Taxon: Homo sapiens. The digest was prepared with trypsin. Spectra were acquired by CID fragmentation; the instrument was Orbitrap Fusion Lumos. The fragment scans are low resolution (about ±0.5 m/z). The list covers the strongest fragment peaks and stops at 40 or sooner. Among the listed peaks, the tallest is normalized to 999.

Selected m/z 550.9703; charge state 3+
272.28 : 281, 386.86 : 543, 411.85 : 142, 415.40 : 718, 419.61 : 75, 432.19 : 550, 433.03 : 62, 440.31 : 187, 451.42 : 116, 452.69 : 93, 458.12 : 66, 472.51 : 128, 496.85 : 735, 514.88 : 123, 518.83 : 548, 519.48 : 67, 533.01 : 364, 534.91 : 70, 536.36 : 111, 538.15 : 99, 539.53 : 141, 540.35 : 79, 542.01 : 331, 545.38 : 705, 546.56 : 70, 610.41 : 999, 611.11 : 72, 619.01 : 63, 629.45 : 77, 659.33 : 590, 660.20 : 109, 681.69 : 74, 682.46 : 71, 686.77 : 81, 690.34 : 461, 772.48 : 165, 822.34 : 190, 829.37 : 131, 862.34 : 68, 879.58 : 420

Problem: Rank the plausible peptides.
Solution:
1. [TMTpro]-SPGILGYNIC[Carbamidomethyl]PR (0.99)

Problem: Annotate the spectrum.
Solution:
y_2: 272.28
y_6^2: 411.85
b_6^2: 415.40
y_3: 432.19
y_3+i: 433.03
y_7^2: 440.31
y_8^2 or b_7^2: 496.85
b_9^2: 610.41
y_5: 659.33
y_5+i: 660.20
b_10^2: 690.34
b_5: 772.48
y_6: 822.34
b_6: 829.37
y_7-NH3: 862.34
y_7: 879.58

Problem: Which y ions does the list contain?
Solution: y2, y3, y5, y6 and y7.

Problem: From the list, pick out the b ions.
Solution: b5, b6, b9 and b10.

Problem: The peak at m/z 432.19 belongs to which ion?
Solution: What appears at m/z 432.19 is y_3, namely the last 3 residues (CPR), charge 1+.

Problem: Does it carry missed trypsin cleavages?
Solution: Missed sites: 0.